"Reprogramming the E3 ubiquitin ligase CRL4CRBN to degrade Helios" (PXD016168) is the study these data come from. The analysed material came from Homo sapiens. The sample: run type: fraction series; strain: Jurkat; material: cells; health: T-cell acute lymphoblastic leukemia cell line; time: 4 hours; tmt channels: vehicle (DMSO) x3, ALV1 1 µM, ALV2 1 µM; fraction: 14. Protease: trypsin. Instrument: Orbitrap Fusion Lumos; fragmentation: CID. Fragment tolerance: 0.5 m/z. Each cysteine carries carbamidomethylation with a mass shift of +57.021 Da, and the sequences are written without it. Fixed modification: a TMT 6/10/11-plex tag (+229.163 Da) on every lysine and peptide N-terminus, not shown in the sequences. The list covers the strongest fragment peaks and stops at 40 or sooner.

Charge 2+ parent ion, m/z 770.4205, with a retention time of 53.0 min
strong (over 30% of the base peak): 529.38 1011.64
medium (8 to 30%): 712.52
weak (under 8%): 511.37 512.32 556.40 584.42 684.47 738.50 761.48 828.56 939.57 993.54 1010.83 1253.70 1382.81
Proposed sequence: GPSLQPSDPSLGR
Reliability: probable, 90%
Lower-ranked matches: none
Elemental formula: C63[13C]4H111N18[15N]O22 | Theoretical neutral mass: 1538.8256 Da | Mass error: +0.6 ppm | Intensity explained: 94% | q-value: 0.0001 | From protein: Centrosomal protein 20 (CEP20, Q96NB1) | Residues: 129-141 | Taxon: Homo sapiens
Assignments: 529.38 -> y5; 828.56 -> y8 +PSD; 584.42 -> b4; 712.52 -> b5 +Q; 1011.64 -> b8 +PSD; 511.37 -> y5-H2O; 939.57 -> y9-NH3